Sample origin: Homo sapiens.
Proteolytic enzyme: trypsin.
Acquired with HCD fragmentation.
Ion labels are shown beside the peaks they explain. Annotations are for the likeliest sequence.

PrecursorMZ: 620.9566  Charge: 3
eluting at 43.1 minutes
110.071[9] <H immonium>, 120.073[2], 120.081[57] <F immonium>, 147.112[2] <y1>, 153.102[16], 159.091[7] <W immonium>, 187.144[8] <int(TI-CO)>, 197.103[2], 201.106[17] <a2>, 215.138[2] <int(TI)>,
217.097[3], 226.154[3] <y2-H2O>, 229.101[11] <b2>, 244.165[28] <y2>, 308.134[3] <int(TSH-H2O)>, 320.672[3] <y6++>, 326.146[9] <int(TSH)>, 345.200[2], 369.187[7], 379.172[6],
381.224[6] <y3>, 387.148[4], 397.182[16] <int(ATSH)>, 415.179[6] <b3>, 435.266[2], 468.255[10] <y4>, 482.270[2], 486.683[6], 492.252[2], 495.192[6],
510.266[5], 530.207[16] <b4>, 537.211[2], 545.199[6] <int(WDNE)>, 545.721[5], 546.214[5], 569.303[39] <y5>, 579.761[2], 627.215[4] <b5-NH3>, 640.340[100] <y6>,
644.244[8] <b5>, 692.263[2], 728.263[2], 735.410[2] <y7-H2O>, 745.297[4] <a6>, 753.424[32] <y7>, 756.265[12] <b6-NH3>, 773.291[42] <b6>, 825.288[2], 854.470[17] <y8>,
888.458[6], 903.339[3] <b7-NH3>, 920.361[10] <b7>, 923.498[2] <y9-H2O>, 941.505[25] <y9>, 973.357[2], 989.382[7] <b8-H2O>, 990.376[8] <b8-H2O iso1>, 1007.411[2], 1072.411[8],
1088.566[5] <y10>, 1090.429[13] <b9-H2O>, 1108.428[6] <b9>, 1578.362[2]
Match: PMWDNEFSTIATSHPK (confident)
Modifications: none; Molecular formula: C83H121N21O26S; Calculated monoisotopic mass: 1859.8512 Da; Precursor mass error: -1.8 ppm; Share of listed intensity explained: 84%; Bond coverage: 14 of 15; Source protein: NADPH oxidase 1 (NOX1, Q9Y5S8); Protein positions: 508-523; Measured neutral mass: 1859.848 Da; Order not fixed by the main ion series: P1-M2